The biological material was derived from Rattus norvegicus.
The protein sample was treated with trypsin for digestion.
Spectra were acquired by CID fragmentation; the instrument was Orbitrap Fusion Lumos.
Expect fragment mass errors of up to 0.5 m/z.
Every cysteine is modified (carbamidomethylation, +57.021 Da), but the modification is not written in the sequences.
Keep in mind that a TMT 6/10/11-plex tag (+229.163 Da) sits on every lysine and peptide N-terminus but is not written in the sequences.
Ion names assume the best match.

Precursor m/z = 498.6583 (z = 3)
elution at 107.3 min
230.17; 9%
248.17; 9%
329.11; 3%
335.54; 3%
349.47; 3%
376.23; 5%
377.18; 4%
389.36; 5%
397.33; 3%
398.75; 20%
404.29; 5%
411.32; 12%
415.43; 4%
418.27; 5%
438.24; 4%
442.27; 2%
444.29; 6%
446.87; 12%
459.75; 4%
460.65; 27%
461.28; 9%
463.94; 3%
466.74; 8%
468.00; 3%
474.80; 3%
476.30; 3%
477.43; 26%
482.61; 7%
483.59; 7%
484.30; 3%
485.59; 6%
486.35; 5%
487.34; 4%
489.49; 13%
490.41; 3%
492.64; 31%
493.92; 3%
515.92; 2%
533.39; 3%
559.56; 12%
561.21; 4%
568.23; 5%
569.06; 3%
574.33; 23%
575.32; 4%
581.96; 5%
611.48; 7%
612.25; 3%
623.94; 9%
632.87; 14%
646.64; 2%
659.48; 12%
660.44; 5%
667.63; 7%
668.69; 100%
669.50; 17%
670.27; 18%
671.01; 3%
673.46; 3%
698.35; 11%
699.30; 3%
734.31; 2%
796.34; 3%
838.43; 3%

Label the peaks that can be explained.
376.23: y1
477.43: y2
574.33: y3
673.46: y4
559.56: y6 2+
411.32: b3 2+
460.65: b4 2+
492.64: p-H2O 3+
575.32: y3 M+1

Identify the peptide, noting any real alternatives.
1. FSKVPTK, secure, 98%

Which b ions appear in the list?
b3 and b4.